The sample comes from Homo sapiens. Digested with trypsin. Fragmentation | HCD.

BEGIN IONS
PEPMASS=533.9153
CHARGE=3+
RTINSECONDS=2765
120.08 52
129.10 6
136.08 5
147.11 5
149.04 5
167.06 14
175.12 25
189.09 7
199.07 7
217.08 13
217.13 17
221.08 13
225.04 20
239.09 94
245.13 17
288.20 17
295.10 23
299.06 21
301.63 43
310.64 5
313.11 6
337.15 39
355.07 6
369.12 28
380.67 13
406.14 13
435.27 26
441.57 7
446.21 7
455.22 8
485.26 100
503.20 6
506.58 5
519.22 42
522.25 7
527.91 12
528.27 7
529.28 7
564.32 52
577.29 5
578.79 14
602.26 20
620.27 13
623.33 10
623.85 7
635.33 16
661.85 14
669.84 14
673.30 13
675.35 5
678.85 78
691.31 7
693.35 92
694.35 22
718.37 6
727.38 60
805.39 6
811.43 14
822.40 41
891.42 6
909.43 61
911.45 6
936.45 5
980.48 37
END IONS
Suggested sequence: M[+15.9949]GSNLTASEEEFLR (confidence 0.99)
Molecular formula: C66H106N18O26S
Calculated monoisotopic mass: 1598.7246 Da
Error: -0.4 ppm
Cleavages seen: 10 of 13
From protein: Beta-catenin-interacting protein 1 (CTNNBIP1, Q9NSA3)
Species: Homo sapiens
Peak labels: 175.12 (y1+); 288.20 (y2+); 435.27 (y3+); 564.32 (y4+); 693.35 (y5+); 822.40 (y6+); 909.43 (y7+); 455.22 (y7++); 980.48 (y8+); 406.14 (b4+); 519.22 (b5+); 620.27 (b6+); 691.31 (b7+); 675.35 (y5-H2O+); 891.42 (y7-H2O+); 446.21 (y7-H2O++); 602.26 (b6-H2O+); 673.30 (b7-H2O+); 527.91 (parent-H2O+++); 189.09 (int(SE-CO)); 199.07 (int(SE-H2O)); 217.08 (int(SE)); 120.08 (immonium F)